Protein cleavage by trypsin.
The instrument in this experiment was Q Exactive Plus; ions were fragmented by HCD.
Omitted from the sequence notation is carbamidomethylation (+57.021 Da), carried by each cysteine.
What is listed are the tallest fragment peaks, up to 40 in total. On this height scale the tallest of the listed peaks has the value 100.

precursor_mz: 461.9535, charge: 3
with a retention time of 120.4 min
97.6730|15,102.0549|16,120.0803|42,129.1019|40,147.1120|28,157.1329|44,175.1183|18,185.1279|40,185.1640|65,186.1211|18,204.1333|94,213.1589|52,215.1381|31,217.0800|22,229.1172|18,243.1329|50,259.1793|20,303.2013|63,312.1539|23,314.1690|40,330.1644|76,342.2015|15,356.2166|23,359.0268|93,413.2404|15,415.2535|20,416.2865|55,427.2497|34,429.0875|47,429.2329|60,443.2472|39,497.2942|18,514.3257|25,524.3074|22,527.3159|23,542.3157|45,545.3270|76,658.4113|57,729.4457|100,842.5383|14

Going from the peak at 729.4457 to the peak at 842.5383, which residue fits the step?
Difference 113.0926, in line with leucine or isoleucine (L/I) (residue mass 113.0841).

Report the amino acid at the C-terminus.
It is lysine (K).

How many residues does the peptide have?
The peptide has 13 residues.

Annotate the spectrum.
147.1120	y1
204.1333	y2
303.2013	y3
416.2865	y4
545.3270	y5
658.4113	y6
729.4457	y7
842.5383	y8
213.1589	b2
429.2329	b4
542.3157	b5
129.1019	y1-H2O
186.1211	y2-H2O
527.3159	y5-H2O
524.3074	b5-H2O
185.1640	a2
157.1329	internal IA-CO
185.1279	internal IA
215.1381	internal LT
217.0800	internal TD
229.1172	internal DL
243.1329	internal LE
312.1539	internal LTD-H2O
314.1690	internal ALE
330.1644	internal LTD
342.2015	internal DLI
356.2166	internal LEL
413.2404	internal DLIA
443.2472	internal LTDL
102.0549	immonium E

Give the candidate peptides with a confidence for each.
VLTDLIALELVGK
Match confidence: near certain
Other possibilities: none in contention

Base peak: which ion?
Assignment for m/z 729.4457: y7, i.e. the last 7 residues (ALELVGK), charge 1+.

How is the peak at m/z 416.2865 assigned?
The identity of the m/z 416.2865 peak is y4: the last 4 residues (LVGK), charge 1+.

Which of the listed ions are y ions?
y1, y2, y3, y4, y5, y6, y7 and y8.